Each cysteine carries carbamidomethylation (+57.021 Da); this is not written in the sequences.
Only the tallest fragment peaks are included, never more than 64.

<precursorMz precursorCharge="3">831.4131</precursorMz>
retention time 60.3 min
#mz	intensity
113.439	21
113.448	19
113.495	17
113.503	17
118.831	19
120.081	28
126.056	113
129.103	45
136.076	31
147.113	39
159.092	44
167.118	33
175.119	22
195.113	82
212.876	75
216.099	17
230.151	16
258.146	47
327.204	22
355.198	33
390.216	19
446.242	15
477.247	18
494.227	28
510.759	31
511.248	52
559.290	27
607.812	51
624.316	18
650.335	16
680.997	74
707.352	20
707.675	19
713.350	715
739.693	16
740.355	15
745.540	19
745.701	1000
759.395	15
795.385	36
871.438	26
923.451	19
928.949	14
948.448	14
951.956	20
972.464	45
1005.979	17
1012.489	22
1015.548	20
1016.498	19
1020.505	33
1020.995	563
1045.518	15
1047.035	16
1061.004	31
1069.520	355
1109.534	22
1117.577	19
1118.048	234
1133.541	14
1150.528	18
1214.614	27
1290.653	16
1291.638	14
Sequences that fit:
#1 SGIPPPSDRPPQLEPEGNFSGWK (prob. 99%)
Mods: none; Elemental formula: C112H166N30O35; Calculated mass: 2491.2132 Da; Intensity explained: 60%; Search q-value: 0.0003; From protein: F-box only protein 50 (nccrp1, Q568V3); Neutral mass: 2491.217 Da; Residues whose order the peaks leave open: S1-I3, R9-L13, E14-E16, G17-N18, G21-W22
Ions assigned: 120.081 F immonium; 129.103 y1-H2O; 147.113 y1; 159.092 W immonium; 230.151 a3; 258.146 b3; 327.204 a4; 355.198 b4; 390.216 y3; 477.247 y4; 494.227 int PPPSD; 624.316 y5; 745.701 y20(3+); 795.385 y7; 871.438 y15(2+); 928.949 y16(2+); 972.464 y17(2+); 1012.489 y18-NH3(2+); 1020.995 y18(2+); 1061.004 y19-NH3(2+); 1069.520 y19(2+); 1109.534 y20-NH3(2+); 1118.048 y20(2+); 1150.528 y10

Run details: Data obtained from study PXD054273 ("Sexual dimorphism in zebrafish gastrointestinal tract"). The sample is from Danio rerio. Conditions of this sample: material: gastrointestinal tract. Protein digestion was performed with trypsin. Note that the data were acquired on Q Exactive HF with HCD fragmentation.